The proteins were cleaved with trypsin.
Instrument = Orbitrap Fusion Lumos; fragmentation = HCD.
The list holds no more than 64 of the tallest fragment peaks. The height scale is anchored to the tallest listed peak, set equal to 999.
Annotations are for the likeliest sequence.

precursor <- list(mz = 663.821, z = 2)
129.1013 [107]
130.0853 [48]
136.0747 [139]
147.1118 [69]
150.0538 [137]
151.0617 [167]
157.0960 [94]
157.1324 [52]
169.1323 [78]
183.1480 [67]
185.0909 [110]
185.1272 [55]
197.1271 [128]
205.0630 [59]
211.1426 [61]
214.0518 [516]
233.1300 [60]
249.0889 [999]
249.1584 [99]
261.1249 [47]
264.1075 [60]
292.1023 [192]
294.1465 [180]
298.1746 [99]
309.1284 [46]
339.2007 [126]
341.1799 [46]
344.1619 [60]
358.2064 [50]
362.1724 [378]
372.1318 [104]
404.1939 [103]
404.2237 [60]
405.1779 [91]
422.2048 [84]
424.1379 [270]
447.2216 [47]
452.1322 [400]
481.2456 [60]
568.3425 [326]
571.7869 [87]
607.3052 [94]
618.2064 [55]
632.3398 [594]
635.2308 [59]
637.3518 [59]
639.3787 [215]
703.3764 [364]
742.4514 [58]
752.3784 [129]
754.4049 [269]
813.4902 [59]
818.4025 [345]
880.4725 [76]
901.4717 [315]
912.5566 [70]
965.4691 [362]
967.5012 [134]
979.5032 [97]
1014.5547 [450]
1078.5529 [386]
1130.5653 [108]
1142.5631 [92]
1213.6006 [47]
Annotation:
129.1013,y1-H2O
130.0853,y1-NH3
147.1118,y1
185.0909,b2-CH4SO
249.0889,b2
294.1465,y2
298.1746,b3-CH4SO
339.2007,internal PLQ
344.1619,b3-H2O
358.2064,y3-CH4SO
362.1724,b3
404.1939,y3-H2O
405.1779,y3-NH3
422.2048,y3
447.2216,internal LFDA
568.3425,y5-CH4SO
632.3398,y5
639.3787,y6-CH4SO
703.3764,y6
754.4049,y7-CH4SO
818.4025,y7
901.4717,y8-CH4SO
965.4691,y8
1014.5547,y9-CH4SO
1078.5529,y9
Candidate: TM[Oxidation]LFDAPLQM[Oxidation]K (near certain)
Theoretical neutral mass: 1325.6359 Da
Bond coverage: 8 of 10
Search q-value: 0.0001
Order not shown by the fragments: T1-M2, P7-L8